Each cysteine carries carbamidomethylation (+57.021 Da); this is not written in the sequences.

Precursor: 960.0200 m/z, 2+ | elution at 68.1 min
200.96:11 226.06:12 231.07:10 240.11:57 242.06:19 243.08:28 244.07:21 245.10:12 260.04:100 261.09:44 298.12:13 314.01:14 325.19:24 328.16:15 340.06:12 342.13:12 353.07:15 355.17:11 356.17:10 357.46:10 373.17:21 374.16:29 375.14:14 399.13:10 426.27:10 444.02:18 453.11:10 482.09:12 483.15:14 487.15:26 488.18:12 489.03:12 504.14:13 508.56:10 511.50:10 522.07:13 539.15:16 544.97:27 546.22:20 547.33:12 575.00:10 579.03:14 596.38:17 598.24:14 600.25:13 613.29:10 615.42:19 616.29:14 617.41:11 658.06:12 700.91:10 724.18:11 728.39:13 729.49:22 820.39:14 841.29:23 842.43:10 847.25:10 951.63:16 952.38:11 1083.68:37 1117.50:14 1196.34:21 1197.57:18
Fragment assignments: 374.16 -> y3+ +LNK | 487.15 -> y4+ +L | 615.42 -> y5+ +Q | 728.39 -> y6+ +L | 260.04 -> b2+ +MQ | 373.17 -> b3+ +I | 488.18 -> b4+ +D | 242.06 -> b2-H2O+ | 355.17 -> b3-H2O+ | 243.08 -> y2-H2O+ or b2-NH3+
Sequence: MQIDSIDFQILQLLNK
Confidence: very strong
Chemical formula: C86H143N21O26S
Calculated mass: 1918.0234 Da
Error: +1.1 ppm
Backbone bonds with an ion: 7 of 15
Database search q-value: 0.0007
Taxon: Bacillus subtilis
Stretches of unproven order: M1-Q2, S5-I10, L14-K16

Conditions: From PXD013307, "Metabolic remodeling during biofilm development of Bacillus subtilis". Species sampled: Bacillus subtilis subsp. subtilis NCIB 3610 = ATCC 6051 = DSM 10. Sample conditions: strain: NCIB 3610; material: pellicle biofilm cells; time: 32 h. Digest: trypsin. Precursors were fragmented using HCD. Low-resolution MS/MS; allow 0.5 m/z on fragment masses.